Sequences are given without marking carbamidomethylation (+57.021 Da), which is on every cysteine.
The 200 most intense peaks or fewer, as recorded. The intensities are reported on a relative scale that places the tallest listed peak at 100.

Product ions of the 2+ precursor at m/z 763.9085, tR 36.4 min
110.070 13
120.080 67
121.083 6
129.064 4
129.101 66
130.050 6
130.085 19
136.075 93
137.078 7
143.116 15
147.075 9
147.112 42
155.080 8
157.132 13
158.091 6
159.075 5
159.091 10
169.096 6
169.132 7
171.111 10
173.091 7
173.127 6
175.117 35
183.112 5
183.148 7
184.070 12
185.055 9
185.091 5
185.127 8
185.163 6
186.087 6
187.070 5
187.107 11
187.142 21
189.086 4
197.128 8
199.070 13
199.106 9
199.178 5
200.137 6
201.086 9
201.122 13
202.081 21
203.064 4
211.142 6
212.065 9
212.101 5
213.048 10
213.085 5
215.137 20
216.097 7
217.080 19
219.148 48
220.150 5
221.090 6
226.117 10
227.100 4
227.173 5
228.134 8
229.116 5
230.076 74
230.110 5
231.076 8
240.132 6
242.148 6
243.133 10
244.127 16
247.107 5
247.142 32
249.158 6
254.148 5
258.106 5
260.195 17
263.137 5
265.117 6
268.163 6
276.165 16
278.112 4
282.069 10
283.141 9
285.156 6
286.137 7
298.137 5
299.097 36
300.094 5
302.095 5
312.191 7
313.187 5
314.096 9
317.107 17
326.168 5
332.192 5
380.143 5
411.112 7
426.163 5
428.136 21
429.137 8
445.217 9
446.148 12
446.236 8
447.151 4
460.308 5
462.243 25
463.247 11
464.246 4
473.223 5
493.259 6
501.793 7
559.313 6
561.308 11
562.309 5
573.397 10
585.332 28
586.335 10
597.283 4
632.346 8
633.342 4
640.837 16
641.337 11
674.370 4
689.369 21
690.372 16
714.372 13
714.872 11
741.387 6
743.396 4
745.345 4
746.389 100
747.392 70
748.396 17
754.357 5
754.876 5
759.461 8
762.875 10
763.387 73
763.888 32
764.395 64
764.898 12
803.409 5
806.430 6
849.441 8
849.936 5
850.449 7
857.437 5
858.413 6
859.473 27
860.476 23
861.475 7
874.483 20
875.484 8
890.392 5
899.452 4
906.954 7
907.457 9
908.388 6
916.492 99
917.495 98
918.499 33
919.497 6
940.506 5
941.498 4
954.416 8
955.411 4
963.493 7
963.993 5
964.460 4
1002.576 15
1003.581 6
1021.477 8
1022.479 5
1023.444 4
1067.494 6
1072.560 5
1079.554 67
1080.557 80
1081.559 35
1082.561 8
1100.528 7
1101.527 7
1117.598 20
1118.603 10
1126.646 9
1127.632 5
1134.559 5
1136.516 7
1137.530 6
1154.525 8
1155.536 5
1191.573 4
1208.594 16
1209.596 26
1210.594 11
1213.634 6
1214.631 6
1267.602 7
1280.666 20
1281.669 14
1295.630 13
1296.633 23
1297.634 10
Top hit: VFYDKDADLSLIK
Assignment confidence: secure
PTMs: none; Monoisotopic mass: 1525.8028 Da; Precursor error: -0.2 ppm; Share of listed intensity explained: 23%; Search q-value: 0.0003; Measured neutral mass: 1525.802 Da
Peak annotations: imm. F = 120.080 | imm. F 13C = 121.083 | y1-H2O = 129.101 | y1-NH3 = 130.085 | imm. Y = 136.075 | imm. Y 13C = 137.078 | y1 = 147.112 | a2 = 219.148 | a2 13C = 220.150 | b2 = 247.142 | y2 = 260.195 | DAD internal = 302.095 | FYD internal = 426.163 | y4 = 460.308 | y9 2+ = 501.793 | y10 2+ = 559.313 | y5 = 573.397 | y11 2+ = 640.837 | y11 2+ 13C = 641.337 | y12 2+ = 714.372 | y12 2+ 13C = 714.872 | y7 = 759.461 | y8 = 874.483 | y8 13C = 875.484 | b8 = 954.416 | b8 13C = 955.411 | y9 = 1002.576 | y9 13C = 1003.581 | b9 = 1067.494 | y10 = 1117.598 | y10 13C = 1118.603 | b10-H2O = 1136.516 | b10 = 1154.525 | b10 13C = 1155.536 | b11 = 1267.602 | y11 = 1280.666 | y11 13C = 1281.669

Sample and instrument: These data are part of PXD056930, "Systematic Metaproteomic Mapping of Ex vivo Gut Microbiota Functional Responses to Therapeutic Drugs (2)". Sample details: organism: human gut metagenome; material: feces (ex vivo cultured gut microbiota). The enzyme used for digestion was trypsin. Instrument and fragmentation method: Orbitrap Exploris 480, HCD.